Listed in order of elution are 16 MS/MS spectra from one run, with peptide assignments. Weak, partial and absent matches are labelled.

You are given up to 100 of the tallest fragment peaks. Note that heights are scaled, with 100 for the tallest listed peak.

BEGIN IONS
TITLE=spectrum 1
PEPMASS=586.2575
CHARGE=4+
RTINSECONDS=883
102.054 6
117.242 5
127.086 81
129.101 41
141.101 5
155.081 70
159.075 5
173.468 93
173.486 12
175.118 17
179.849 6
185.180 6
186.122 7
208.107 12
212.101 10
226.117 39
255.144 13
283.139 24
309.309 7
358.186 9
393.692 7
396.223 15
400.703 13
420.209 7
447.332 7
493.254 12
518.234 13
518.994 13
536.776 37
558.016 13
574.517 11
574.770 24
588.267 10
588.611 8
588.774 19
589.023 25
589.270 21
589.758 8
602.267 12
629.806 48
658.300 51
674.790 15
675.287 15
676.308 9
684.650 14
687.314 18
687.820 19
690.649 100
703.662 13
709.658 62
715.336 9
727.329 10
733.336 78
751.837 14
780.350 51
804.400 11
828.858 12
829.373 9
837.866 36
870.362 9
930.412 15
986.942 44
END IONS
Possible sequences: no confident match

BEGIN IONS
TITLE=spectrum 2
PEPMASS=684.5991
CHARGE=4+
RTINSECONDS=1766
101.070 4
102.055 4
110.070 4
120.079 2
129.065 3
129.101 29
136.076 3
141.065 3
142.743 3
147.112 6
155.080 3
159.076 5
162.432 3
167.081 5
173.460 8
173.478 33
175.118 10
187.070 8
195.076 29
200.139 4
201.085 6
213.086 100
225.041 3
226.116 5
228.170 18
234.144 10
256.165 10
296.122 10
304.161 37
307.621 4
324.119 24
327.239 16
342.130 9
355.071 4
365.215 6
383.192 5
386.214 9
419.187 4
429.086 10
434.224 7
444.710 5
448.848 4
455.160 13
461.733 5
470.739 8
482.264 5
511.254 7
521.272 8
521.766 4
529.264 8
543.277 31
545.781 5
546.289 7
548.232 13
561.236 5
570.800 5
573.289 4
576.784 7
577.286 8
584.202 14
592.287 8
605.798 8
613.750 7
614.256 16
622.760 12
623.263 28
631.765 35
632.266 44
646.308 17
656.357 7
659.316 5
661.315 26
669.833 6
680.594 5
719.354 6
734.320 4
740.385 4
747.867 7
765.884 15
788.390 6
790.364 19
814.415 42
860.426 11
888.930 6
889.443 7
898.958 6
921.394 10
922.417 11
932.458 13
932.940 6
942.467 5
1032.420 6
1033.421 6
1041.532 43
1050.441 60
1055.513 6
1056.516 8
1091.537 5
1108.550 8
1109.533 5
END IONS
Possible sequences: {"EAAKEPAKDPAPPVATATESKPDAESK": 0.90}
Annotation:
mz,ion
102.055,a1
129.101,y1-H2O
147.112,y1
201.085,b2
234.144,y2
383.192,b4-NH3
434.224,y4
461.733,b9-H2O^2
470.739,b9^2
511.254,b5-H2O
529.264,b5
543.277,y16^3
545.781,b11-H2O^2
646.308,y6
659.316,y13-NH3^2
765.884,y15^2
814.415,y16^2
889.443,y18-H2O^2
1091.537,y10
1108.550,b11

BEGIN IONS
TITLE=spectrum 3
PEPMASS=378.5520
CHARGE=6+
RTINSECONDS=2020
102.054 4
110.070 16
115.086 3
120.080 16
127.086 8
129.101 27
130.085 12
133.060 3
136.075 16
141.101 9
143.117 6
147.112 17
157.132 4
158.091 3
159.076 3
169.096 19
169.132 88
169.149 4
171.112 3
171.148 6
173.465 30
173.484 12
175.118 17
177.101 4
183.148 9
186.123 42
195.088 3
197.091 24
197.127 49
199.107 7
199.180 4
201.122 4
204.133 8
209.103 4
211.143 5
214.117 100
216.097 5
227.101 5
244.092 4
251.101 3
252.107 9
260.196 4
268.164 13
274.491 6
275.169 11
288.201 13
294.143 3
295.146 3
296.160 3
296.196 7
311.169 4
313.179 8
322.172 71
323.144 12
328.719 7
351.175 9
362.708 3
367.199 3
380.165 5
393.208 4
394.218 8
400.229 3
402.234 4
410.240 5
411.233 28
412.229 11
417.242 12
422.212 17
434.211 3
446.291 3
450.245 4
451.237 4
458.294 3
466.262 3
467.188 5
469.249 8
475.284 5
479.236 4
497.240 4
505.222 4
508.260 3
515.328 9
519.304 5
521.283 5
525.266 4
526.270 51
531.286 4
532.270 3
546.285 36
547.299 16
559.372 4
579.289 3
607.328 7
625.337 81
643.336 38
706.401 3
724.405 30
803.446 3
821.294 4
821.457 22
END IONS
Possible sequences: no peptide assigned

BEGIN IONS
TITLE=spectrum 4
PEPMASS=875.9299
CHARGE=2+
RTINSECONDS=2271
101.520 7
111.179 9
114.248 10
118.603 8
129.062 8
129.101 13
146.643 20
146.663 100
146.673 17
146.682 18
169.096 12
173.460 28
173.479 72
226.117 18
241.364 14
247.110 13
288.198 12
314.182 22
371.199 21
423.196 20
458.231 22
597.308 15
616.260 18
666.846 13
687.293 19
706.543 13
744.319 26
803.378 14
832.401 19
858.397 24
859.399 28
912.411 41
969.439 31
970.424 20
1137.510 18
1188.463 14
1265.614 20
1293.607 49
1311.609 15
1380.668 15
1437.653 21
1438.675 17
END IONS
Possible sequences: no peptide assigned

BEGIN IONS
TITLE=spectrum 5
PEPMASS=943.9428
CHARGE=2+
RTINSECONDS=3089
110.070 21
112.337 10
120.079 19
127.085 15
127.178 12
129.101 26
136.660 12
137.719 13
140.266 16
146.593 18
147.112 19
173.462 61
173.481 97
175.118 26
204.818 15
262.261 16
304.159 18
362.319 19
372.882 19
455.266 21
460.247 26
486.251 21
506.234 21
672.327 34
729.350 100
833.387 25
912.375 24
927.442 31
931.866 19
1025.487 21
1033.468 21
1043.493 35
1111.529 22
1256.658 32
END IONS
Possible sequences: {"VGVDTDQENSIGPDGVER": 0.90}
Annotation:
mz,ion
129.101,a2
175.118,y1
304.159,y2
460.247,y4
672.327,y6
729.350,y7
1025.487,y10-H2O
1043.493,y10

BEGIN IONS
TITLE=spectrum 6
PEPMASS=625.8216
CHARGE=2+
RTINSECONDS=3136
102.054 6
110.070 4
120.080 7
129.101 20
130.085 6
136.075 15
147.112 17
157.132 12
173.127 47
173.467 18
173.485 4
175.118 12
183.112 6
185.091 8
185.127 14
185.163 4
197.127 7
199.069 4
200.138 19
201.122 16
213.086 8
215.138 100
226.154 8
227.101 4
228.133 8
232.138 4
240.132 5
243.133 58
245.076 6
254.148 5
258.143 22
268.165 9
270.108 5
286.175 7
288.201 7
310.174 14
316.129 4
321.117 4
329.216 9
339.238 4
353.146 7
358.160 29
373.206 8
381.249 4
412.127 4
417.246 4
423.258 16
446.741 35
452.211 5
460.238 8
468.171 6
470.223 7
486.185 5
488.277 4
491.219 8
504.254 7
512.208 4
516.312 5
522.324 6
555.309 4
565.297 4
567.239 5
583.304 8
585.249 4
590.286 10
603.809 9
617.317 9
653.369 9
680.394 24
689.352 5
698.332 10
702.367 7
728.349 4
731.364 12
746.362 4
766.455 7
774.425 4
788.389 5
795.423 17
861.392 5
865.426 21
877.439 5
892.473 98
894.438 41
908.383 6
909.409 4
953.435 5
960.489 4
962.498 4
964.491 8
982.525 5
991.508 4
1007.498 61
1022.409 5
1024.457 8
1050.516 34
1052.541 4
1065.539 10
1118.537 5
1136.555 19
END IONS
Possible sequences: {"SLGVYNEELAR": 0.90}
Annotation:
mz,ion
102.054,Imm-E
136.075,Imm-Y
173.127,a2
175.118,y1
183.112,b2-H2O
201.122,b2
240.132,b3-H2O
258.143,b3
488.277,y4
617.317,y5
731.364,y6
1050.516,y9
Another precursor seems to contribute: LEDPDGTVLYK/2 at m/z 625.32, with y1 147.112, b2 243.133, y2 310.174, b3 358.160, y3 423.258, y4 522.324, y6 680.394, y7 795.423, y8 892.473, y9 1007.498

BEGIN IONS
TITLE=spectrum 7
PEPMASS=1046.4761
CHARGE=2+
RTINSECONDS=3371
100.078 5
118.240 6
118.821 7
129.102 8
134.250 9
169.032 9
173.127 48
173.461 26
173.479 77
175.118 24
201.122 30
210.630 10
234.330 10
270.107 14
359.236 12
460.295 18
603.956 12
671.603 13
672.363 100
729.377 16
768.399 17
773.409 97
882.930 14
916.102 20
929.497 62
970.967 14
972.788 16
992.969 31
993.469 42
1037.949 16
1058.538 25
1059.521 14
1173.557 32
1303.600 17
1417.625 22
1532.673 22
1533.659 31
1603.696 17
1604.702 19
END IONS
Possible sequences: no confident match

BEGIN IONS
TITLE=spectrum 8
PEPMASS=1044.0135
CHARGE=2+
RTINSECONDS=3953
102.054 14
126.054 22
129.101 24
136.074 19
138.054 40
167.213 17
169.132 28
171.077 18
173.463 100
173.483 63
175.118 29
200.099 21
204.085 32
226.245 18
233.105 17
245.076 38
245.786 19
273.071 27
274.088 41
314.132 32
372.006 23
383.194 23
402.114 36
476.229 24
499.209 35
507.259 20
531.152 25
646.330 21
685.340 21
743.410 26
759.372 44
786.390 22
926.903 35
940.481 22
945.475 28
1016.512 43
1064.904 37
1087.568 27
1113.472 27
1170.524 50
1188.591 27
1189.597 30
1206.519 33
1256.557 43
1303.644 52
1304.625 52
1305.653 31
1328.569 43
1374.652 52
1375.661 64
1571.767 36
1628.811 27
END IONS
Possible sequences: {"ETTAGGPVADTAAAEVAVEEAK": 0.90}
Annotation:
mz,ion
102.054,a1
129.101,y1-H2O
314.132,b3-H2O
476.229,y4
499.209,b6-H2O
646.330,y6
945.475,y9
1016.512,y10
1188.591,y12
1189.597,y12 isotope
1374.652,y14
1375.661,y14 isotope

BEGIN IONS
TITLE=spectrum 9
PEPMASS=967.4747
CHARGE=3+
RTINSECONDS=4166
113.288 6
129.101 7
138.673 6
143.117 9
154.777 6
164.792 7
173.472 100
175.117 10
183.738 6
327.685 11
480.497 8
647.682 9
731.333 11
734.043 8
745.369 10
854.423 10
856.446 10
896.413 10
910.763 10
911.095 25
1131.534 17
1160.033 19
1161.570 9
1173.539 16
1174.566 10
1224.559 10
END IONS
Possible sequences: unknown

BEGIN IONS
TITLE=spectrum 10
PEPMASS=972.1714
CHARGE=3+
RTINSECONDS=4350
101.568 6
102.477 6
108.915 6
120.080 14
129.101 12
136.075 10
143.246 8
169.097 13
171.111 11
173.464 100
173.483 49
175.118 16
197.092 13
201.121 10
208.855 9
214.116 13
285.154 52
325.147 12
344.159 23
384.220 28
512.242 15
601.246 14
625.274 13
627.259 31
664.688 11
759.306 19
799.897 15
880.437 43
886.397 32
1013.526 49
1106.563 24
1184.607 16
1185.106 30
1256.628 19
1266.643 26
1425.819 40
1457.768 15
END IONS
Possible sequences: {"AVNVYGVGEPSAESEPIQVGVEEVTVKK": 0.90}
Annotation:
mz,ion
129.101,y1-H2O
136.075,Imm-Y
171.111,b2
214.116,int. GVG
285.154,b3
384.220,b4
601.246,int. PSAESE
1013.526,y19^2
1106.563,y21^2
1184.607,y23^2
1185.106,y23^2 isotope
1425.819,y13

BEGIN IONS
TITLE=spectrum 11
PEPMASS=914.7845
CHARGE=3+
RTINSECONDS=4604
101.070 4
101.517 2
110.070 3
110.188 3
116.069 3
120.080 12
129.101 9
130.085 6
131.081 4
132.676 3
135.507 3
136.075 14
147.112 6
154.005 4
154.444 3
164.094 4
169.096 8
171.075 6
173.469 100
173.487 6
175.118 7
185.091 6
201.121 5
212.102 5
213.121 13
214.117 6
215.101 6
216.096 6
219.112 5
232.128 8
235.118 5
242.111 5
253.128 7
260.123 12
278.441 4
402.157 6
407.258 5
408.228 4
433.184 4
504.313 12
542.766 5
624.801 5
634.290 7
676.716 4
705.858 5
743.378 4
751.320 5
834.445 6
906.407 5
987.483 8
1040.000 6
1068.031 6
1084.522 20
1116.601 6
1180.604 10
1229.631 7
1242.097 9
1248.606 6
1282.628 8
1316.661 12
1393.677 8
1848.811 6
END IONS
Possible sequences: no confident match

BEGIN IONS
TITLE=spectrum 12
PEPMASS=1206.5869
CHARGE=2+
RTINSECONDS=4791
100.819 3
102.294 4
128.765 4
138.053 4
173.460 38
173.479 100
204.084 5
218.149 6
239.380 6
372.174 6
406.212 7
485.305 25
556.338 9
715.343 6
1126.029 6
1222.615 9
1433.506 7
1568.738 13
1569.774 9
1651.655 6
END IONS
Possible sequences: {"ETLEELEGSTTSTTETFAPGIAK": 0.60}
Annotation:
mz,ion
218.149,y2
485.305,y5
556.338,y6
715.343,b6
1222.615,y12

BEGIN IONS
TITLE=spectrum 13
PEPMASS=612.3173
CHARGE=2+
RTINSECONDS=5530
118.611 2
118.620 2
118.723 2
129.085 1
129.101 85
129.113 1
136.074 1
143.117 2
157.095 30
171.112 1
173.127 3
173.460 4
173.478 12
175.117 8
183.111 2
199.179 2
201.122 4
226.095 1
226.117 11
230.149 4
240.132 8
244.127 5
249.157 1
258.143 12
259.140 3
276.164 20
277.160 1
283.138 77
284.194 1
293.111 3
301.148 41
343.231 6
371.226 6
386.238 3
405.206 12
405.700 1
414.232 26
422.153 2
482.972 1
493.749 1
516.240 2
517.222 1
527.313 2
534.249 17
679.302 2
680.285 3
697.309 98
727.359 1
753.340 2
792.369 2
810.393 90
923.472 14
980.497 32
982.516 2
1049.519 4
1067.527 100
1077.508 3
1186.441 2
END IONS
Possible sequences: unidentified

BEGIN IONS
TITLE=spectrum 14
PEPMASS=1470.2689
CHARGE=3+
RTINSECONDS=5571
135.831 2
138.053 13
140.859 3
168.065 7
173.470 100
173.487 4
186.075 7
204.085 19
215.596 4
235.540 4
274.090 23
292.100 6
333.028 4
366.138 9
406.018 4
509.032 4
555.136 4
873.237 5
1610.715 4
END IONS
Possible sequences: not identified

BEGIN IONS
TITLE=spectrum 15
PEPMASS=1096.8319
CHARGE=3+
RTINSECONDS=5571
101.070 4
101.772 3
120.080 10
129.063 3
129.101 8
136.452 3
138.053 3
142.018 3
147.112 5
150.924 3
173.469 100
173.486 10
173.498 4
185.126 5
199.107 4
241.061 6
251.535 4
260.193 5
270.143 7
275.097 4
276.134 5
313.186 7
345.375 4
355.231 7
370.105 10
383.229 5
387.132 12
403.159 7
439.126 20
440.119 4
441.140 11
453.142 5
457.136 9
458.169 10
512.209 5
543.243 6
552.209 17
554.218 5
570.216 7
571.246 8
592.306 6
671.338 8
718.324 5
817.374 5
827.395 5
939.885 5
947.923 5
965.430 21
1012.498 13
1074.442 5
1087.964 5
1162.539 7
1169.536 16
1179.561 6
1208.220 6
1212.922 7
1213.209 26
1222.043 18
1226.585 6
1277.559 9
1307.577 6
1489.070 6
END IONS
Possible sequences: unidentified

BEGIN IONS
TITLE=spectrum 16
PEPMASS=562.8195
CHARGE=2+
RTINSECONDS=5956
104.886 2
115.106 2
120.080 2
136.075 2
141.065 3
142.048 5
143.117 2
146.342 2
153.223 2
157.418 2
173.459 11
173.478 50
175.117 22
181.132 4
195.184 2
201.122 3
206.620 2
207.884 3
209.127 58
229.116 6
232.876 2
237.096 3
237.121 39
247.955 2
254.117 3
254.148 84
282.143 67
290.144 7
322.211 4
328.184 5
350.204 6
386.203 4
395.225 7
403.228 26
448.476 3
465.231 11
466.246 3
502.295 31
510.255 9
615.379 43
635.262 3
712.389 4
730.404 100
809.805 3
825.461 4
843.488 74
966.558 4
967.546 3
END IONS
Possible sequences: not identified

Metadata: Sample source (organism): Labeo rohita. The sample: material: intestine tissue; treatment: vehicle (PBS injection); time: 48 hours post infection. Protease: trypsin. For these measurements the instrument was Orbitrap Fusion and fragmentation was done by HCD.